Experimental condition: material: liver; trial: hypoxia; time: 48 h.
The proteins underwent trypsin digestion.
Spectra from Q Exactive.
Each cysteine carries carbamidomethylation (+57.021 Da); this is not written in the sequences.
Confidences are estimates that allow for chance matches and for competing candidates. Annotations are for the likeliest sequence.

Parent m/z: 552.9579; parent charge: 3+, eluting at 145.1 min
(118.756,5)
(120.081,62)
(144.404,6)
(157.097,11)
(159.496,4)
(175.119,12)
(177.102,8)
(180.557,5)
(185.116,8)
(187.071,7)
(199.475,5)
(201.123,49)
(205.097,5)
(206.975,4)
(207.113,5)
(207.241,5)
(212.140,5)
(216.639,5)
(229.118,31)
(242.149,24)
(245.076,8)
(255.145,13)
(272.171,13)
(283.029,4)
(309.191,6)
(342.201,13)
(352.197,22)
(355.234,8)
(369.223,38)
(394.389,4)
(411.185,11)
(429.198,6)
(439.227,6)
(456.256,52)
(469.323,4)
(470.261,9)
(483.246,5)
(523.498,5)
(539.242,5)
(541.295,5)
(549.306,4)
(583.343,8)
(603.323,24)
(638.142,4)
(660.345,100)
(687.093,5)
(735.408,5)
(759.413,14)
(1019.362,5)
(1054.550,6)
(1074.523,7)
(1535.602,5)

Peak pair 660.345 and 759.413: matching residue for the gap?
The separation is 99.068, consistent with valine (V) at residue mass 99.068.

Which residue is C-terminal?
Residue: arginine (R).

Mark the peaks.
| m/z | ion |
|---|---|
| 175.119 | y1 |
| 272.171 | y2 |
| 369.223 | y3 |
| 185.116 | y3++ |
| 456.256 | y4 |
| 603.323 | y5 |
| 660.345 | y6 |
| 759.413 | y7 |
| 1074.523 | y10 |
| 229.118 | b2 |
| 342.201 | b3 |
| 470.261 | b4 |
| 583.343 | b5 |
| 255.145 | y2-NH3 |
| 352.197 | y3-NH3 |
| 439.227 | y4-NH3 |
| 201.123 | a2 |
| 157.097 | internal VG |
| 177.102 | internal GF-CO |
| 187.071 | internal AD |
| 205.097 | internal GF |
| 242.149 | internal LQ |
| 245.076 | internal DE |
| 355.234 | internal LLQ |
| 429.198 | internal LADE |
| 120.081 | imm F |

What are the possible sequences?
DLLQLADEVGFSPPR - 99%

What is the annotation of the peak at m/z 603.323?
m/z 603.323, ion y5, the last 5 residues (FSPPR), charge 1+.

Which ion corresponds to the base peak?
m/z 660.345 is identified as y6, representing the last 6 residues (GFSPPR), charge 1+.